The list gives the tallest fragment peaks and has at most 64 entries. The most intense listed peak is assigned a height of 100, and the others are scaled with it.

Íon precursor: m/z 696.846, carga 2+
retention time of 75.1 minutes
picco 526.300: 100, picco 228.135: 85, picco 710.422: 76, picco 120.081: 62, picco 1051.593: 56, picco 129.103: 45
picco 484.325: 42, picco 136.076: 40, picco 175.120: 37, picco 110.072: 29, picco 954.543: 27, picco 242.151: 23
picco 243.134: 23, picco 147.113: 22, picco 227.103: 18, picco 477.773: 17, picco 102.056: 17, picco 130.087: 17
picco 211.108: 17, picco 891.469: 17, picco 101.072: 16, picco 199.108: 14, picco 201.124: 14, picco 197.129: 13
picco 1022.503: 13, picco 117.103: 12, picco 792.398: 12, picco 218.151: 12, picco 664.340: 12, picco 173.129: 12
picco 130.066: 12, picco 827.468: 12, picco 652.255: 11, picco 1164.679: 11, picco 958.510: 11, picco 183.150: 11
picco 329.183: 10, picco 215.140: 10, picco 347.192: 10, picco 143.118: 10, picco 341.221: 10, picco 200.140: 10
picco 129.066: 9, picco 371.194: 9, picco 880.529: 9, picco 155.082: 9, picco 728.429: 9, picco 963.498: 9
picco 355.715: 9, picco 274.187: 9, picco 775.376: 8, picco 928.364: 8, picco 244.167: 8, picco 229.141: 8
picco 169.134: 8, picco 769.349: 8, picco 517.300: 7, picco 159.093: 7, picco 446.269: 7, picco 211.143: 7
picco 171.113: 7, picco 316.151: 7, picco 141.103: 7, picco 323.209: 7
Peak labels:
147.113	y1 +K
218.151	y2 +A
347.192	y3 +E
446.269	y4 +V
517.300	y5 +A
664.340	y6 +M(+15.99)
792.398	y7 +Q
891.469	y8 +V
1022.503	y9 +M
129.066	b2 +GA
242.151	b3 +L
371.194	b4 +E
129.103	y1-H2O
130.087	y1-NH3
200.140	y2-H2O
201.124	y2-NH3
329.183	y3-H2O
775.376	y7-NH3
827.468	y8-CH4SO
958.510	y9-CH4SO
101.072	a2
102.056	immonium E
Interpretation: GALEMVQM(+15.99)AVEAK
P(correct): 0.99
Elemental formula: C58H101N15O20S2; Monoisotopic mass: 1391.6789 Da; Bonds covered: 11 of 12; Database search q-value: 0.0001; Protein match: Trafficking protein particle complex subunit 3 (TRAPPC3, O43617); Location: 137-149; Species: Homo sapiens; Precursor neutral mass: 1391.677 Da; Residues the ladder does not order: G1-A2

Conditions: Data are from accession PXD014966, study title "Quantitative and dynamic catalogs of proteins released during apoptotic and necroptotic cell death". Biological source: Homo sapiens. The peptides result from digestion with trypsin. For these spectra the fragmentation method was HCD.